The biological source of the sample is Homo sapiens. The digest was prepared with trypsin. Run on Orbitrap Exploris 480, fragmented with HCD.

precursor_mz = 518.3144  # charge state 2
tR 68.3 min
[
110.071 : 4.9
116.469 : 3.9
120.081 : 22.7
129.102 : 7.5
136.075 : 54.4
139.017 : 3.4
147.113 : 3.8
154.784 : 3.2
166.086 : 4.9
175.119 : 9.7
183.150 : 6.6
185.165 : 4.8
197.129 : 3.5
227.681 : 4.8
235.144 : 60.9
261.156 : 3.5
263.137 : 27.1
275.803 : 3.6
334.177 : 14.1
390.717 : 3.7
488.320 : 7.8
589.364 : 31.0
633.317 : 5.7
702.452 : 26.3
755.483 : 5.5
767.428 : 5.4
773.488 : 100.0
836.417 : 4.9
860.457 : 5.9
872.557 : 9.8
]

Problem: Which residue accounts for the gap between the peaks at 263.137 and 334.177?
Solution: Here the gap is 71.040, a match for alanine (A) with its residue mass of 71.037.

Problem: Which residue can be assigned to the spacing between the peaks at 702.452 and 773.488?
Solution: The step is 71.036; alanine (A) has residue mass 71.037 and matches it.

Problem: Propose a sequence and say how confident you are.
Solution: YVALTSLLR, confident, 99%

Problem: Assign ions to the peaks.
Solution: imm(Y) at 136.08; y1 at 175.12; a2 at 235.14; b2 at 263.14; b3 at 334.18; y4 at 488.32; y5 at 589.36; y6 at 702.45; y7-H2O at 755.48; y7 at 773.49; y8 at 872.56

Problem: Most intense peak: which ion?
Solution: The ion y7 accounts for m/z 773.488: the last 7 residues (ALTSLLR), charge 1+.

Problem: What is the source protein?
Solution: AP-1 complex subunit gamma-like 2 (AP1G2, O75843), residues 327 to 335.

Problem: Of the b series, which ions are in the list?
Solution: b2 and b3.

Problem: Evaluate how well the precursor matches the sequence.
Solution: Theoretical m/z 518.3135; mass error +1.8 ppm.